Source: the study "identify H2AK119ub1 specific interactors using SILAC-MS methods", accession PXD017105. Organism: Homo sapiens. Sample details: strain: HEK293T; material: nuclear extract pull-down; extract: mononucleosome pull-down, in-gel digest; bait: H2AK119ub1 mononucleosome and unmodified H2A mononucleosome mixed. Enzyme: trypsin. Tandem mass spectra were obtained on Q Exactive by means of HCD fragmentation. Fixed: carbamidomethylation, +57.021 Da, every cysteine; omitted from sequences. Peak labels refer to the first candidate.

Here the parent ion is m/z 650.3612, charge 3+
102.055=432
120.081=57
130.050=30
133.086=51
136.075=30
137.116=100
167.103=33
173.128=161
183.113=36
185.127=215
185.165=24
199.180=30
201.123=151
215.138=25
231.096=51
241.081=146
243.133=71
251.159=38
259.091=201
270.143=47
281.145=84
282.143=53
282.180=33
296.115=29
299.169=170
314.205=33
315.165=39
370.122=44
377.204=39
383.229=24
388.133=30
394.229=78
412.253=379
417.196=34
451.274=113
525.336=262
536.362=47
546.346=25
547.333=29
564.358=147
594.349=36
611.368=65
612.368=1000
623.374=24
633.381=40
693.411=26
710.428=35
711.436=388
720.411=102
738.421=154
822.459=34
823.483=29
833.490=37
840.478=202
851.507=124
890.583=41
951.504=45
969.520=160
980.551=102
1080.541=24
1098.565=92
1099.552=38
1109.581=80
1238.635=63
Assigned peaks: 102.055 -> imm E, 173.128 -> internal SL-CO, 183.113 -> internal SL-H2O, 185.127 -> y1, 201.123 -> internal SL, 215.138 -> internal LE-CO, 231.096 -> internal EE-CO, 241.081 -> internal EE-H2O, 243.133 -> internal LE, 251.159 -> b2, 259.091 -> internal EE, 282.143 -> y2-NH3, 299.169 -> y2, 314.205 -> internal SLI, 315.165 -> internal NSL, 370.122 -> internal EEE-H2O, 388.133 -> internal EEE, 412.253 -> y3, 417.196 -> internal SSLE, 451.274 -> b4, 525.336 -> y4, 536.362 -> a5, 546.346 -> b5-H2O, 547.333 -> b5-NH3, 564.358 -> b5, 612.368 -> y5, 633.381 -> b6-H2O, 710.428 -> a7, 711.436 -> y6, 720.411 -> b7-H2O, 738.421 -> b7, 833.490 -> b8-H2O, 840.478 -> y7, 851.507 -> b8, 951.504 -> y8-H2O, 969.520 -> y8, 980.551 -> b9, 1098.565 -> y9, 1109.581 -> b10, 1238.635 -> b11
Likeliest peptide: K[+8.0142]NSLISSLEEEVSILNR[+10.0083] - very strong, 99%
Mods: a heavy SILAC label on K1 and a heavy SILAC label on R17 | Chemical formula: C70[13C]12H143N17[15N]6O30 | Monoisotopic mass: 1948.0596 Da | Error: +1.1 ppm | Matched intensity: 85% | Bond coverage: 13 of 16 | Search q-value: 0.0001 | Protein match: Nuclear mitotic apparatus protein 1 (NUMA1, Q14980) | Position in protein: 1223-1239 | Taxon: Homo sapiens | Order not fixed by the main ion series: K1-N2, S3-L4